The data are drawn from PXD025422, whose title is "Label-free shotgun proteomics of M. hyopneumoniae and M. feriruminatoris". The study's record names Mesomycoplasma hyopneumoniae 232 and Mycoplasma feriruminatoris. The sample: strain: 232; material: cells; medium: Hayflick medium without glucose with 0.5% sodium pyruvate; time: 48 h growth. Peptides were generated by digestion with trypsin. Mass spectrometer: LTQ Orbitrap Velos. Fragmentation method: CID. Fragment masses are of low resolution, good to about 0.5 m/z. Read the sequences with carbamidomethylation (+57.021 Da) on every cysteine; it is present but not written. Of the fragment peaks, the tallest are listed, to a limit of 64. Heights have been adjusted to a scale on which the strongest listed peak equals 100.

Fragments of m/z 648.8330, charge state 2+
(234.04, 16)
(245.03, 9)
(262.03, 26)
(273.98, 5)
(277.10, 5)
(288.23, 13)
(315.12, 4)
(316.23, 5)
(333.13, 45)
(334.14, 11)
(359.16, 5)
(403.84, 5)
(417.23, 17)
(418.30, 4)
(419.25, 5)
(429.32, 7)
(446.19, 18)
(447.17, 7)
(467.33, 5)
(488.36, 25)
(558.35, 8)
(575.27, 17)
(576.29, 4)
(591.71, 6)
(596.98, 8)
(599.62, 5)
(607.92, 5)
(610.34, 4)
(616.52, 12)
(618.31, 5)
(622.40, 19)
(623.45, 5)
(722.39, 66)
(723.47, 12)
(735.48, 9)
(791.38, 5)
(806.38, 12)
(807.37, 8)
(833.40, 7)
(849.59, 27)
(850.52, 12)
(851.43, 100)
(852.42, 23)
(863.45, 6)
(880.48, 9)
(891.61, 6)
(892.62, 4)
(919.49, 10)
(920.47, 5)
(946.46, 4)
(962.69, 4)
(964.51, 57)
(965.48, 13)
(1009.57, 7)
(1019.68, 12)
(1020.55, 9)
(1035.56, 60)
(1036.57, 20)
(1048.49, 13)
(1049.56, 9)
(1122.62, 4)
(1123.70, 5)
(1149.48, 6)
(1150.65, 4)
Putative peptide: NFALESFAEIR
Chance of being right: 0.99
Lower-ranked matches: n/a
Mods: none; Elemental formula: C59H89N15O18; Monoisotopic mass: 1295.6510 Da; Bonds covered: 8 of 10; Source protein: Membrane protein P80 (mhp363, Q600U1); Protein positions: 145-155; Protein's organism: Mesomycoplasma hyopneumoniae
Assignments: 851.43 -> y7, 722.39 -> y6, 1035.56 -> y9, 964.51 -> y8, 333.13 -> b3, 262.03 -> b2, 488.36 -> y4, 852.42 -> y7 M+1, 1036.57 -> y9 M+1, 446.19 -> b4, 417.23 -> y3, 575.27 -> b5, 234.04 -> a2, 288.23 -> y2, 965.48 -> y8 M+1, 723.47 -> y6 M+1, 245.03 -> b2-NH3, 880.48 -> b8, 558.35 -> b5-NH3, 833.40 -> y7-H2O, 1009.57 -> b9, 429.32 -> b4-NH3, 447.17 -> b4 M+1, 863.45 -> b8-NH3, 791.38 -> b7-H2O, 316.23 -> b3-NH3, 618.31 -> y5-NH3, 315.12 -> b3-H2O, 1122.62 -> b10, 946.46 -> y8-H2O, 576.29 -> b5 M+1